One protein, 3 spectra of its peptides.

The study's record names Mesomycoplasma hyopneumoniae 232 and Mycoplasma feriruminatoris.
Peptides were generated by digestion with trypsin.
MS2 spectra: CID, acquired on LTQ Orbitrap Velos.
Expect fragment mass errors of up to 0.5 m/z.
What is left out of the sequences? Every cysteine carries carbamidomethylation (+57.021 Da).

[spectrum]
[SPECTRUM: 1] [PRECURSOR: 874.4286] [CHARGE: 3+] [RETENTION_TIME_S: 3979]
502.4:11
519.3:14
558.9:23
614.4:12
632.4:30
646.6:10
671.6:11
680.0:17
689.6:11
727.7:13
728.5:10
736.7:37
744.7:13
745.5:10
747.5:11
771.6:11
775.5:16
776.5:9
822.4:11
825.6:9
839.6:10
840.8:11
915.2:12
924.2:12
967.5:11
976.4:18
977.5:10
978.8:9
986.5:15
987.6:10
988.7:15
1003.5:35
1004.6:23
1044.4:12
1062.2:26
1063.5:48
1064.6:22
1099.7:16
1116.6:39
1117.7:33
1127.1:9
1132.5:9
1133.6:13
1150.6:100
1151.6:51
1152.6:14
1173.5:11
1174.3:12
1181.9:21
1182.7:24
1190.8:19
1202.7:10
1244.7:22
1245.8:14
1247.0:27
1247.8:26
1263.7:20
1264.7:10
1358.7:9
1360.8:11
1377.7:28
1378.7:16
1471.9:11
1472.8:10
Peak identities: [(502.4, "b(8) 2+"), (519.3, "y(4)"), (558.9, "b(9) 2+"), (614.4, "y(5)-H2O"), (632.4, "y(5)"), (646.6, "b(5)"), (680.0, "b(11) 2+"), (689.6, "y(12) 2+"), (736.7, "b(12) 2+"), (747.5, "y(6)"), (775.5, "b(6)"), (776.5, "b(6) isotope"), (924.2, "y(16) 2+"), (976.4, "y(8)"), (977.5, "y(8) isotope"), (986.5, "b(8)-NH3 or b(17)-H2O 2+"), (988.7, "y(17) 2+"), (1003.5, "b(8)"), (1004.6, "b(8) isotope"), (1062.2, "y(18) 2+"), (1063.5, "y(9)"), (1064.6, "y(9) isotope"), (1116.6, "b(9) or b(19) 2+"), (1132.5, "y(10)-H2O"), (1133.6, "y(10)-NH3"), (1150.6, "y(10)"), (1151.6, "y(10) isotope"), (1174.3, "b(20) 2+"), (1190.8, "y(20) 2+"), (1244.7, "b(10)"), (1245.8, "b(10) isotope"), (1263.7, "y(11)"), (1264.7, "y(11) isotope"), (1358.7, "b(11)"), (1377.7, "y(12)"), (1378.7, "y(12) isotope"), (1471.9, "b(12)"), (1472.8, "b(12) isotope")]
What it could be:
- KLQEFENNLQNLSSDNDLEDKK (confidence 0.99)

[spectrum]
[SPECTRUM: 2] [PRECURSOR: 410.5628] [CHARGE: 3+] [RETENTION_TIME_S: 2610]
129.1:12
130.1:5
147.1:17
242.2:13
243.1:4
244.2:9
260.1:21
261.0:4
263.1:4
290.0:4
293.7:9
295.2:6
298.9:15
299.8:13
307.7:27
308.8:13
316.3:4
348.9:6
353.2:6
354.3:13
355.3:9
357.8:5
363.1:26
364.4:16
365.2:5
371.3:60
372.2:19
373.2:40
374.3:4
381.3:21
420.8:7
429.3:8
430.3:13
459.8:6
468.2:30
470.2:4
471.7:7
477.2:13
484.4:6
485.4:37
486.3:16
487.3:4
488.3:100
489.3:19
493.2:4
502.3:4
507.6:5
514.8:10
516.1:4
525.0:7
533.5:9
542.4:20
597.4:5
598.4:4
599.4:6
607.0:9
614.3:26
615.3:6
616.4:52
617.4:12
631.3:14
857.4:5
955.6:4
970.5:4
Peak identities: [(129.1, "y(1)-H2O"), (147.1, "y(1)"), (242.2, "b(2)"), (260.1, "y(2)"), (307.7, "b(5) 2+"), (353.2, "b(3)-H2O"), (354.3, "b(3)-NH3"), (363.1, "b(6)-NH3 2+ or b(6)-H2O 2+"), (371.3, "b(3)"), (372.2, "b(3) isotope"), (373.2, "y(3)"), (374.3, "y(3) isotope"), (429.3, "b(7) 2+"), (430.3, "y(7) 2+"), (468.2, "b(4)-NH3"), (470.2, "y(4)-H2O"), (485.4, "b(4)"), (486.3, "b(4) isotope"), (488.3, "y(4)"), (489.3, "y(4) isotope"), (542.4, "b(9) 2+ or y(9)-H2O 2+"), (614.3, "b(5)"), (615.3, "b(5) isotope"), (616.4, "y(5)"), (617.4, "y(5) isotope"), (857.4, "b(7)"), (970.5, "b(8)")]
What it could be:
- KLENEQDLLK (confidence 0.99)

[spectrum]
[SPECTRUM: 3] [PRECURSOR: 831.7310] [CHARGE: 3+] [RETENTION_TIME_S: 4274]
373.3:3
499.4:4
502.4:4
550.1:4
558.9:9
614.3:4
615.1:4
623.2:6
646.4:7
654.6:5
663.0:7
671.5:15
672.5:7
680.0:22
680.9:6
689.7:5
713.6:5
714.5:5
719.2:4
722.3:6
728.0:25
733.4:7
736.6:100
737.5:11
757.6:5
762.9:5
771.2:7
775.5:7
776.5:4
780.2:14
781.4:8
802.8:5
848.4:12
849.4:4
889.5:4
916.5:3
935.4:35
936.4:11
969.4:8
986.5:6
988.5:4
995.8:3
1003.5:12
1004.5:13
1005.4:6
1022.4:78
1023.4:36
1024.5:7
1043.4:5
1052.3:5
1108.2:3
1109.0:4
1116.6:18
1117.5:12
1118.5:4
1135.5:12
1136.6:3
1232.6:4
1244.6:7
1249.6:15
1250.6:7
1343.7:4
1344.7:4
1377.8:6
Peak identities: [(373.3, "y(3)-H2O"), (499.4, "b(4)"), (502.4, "b(8) 2+"), (558.9, "b(9) 2+"), (646.4, "b(5)"), (680.0, "b(11) 2+"), (733.4, "y(6)"), (736.6, "b(12) 2+"), (775.5, "b(6)"), (776.5, "b(6) isotope"), (780.2, "b(13) 2+"), (848.4, "y(7)"), (849.4, "y(7) isotope"), (889.5, "b(7)"), (935.4, "y(8)"), (936.4, "y(8) isotope"), (1003.5, "b(8)"), (1004.5, "y(9)-H2O"), (1022.4, "y(9)"), (1023.4, "y(9) isotope"), (1052.3, "b(18) 2+"), (1116.6, "b(9) or b(19) 2+"), (1135.5, "y(10)"), (1136.6, "y(10) isotope"), (1232.6, "y(11)-NH3"), (1244.6, "b(10)"), (1249.6, "y(11)"), (1250.6, "y(11) isotope")]
What it could be:
- KLQEFENNLQNLSSDNDLEDK (confidence 0.99)

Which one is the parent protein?
Protein GrpE (grpE, Q602D9, Mesomycoplasma hyopneumoniae).

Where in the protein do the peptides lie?
KLQEFENNLQNLSSDNDLEDK (7-27), KLQEFENNLQNLSSDNDLEDKK (7-28), KLENEQDLLK (124-133).

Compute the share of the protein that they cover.
Coverage 13% (32/248 residues).